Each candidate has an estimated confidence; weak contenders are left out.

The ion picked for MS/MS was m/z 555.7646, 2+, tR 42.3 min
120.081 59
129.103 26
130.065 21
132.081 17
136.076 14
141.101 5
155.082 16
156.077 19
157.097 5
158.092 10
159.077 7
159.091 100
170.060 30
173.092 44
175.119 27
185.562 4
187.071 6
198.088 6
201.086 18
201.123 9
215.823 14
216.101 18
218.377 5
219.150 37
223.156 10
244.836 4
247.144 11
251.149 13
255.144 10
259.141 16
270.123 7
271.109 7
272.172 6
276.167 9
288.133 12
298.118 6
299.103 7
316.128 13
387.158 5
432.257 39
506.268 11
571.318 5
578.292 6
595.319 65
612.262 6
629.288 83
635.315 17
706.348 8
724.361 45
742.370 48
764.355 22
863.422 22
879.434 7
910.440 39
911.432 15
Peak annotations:
mz,ion
175.119,y1
276.167,y2
432.257,y4
595.319,y5
724.361,y6
910.440,y7
201.086,b2
158.092,y1-NH3
259.141,y2-NH3
578.292,y5-NH3
706.348,y6-H2O
173.092,a2
129.103,internal-GV-CO
157.097,internal-GV
201.123,internal-VT
288.133,internal-EW-CO
298.118,internal-EW-H2O
316.128,internal-EW
136.076,immonium Y
159.091,immonium W
Likeliest peptide: AEWEYGVTR (99%)
PTMs: none; Calculated monoisotopic mass: 1109.5142 Da; Termini: one end was not made by the enzyme; Order taken from the database: A1-E2, G6-V7

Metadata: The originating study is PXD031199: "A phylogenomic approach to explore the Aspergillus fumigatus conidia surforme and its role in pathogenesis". Sample details: material: conidial surface peptides (trypsin shaving); medium: potato dextrose agar. Proteolytic enzyme: trypsin. The data come from Q Exactive HF.